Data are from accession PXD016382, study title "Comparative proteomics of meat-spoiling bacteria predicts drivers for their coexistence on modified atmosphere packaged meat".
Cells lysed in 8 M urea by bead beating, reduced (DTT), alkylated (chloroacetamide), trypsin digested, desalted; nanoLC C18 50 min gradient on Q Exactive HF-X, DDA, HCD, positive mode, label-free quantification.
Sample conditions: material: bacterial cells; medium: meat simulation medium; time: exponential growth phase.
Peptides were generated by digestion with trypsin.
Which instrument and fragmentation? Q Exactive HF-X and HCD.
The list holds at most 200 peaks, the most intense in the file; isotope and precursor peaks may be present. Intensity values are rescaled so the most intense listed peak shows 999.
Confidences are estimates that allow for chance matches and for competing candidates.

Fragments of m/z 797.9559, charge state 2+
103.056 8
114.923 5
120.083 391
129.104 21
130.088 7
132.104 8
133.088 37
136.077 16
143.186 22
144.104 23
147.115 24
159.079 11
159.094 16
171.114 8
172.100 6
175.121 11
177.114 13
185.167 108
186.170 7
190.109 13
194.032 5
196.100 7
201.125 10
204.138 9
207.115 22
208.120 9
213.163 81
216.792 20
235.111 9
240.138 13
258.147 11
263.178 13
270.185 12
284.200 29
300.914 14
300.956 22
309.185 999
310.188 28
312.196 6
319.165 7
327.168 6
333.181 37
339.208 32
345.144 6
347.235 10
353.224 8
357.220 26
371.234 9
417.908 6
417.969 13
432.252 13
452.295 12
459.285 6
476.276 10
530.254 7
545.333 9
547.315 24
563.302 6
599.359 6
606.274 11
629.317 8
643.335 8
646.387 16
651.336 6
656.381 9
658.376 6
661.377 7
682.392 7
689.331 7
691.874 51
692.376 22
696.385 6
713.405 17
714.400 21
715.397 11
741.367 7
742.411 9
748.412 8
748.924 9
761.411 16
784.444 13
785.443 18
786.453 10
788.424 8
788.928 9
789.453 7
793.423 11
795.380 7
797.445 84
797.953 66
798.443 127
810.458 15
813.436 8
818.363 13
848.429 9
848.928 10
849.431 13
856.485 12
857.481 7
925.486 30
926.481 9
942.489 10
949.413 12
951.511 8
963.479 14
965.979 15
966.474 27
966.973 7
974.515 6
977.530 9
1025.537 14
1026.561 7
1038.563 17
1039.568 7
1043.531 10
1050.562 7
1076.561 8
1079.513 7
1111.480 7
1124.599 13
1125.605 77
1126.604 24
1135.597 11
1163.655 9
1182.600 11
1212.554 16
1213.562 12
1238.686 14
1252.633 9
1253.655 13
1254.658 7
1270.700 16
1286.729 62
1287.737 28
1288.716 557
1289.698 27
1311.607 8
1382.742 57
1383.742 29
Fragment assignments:
129.104	y1-H2O
130.088	y1-NH3
147.115	y1
185.167	a2
186.170	a2 iso1
213.163	b2
258.147	y2-H2O
270.185	b3
333.181	y3
339.208	b4-H2O
357.220	b4
432.252	y4
452.295	b5-H2O
545.333	y5
563.302	y10^2
682.392	y6
691.874	y13^2
692.376	y13^2 iso1
748.412	y14^2
785.443	b8
786.453	b8 iso1
793.423	y7-NH3
797.953	parent^2
810.458	y7
925.486	y8
1038.563	y9
1039.568	y9 iso1
1050.562	b10
1125.605	y10
1126.604	y10 iso1
1163.655	b11
1238.686	y11
1382.742	y13
1383.742	y13 iso1
First choice: VIGSISIDQHLVGEK
P(correct): 99%
Theoretical neutral mass: 1593.8726 Da
Intensity explained: 21%
Bond coverage: 13 of 14
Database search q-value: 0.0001
Observed mass: 1593.897 Da
Order not shown by the fragments: G13-E14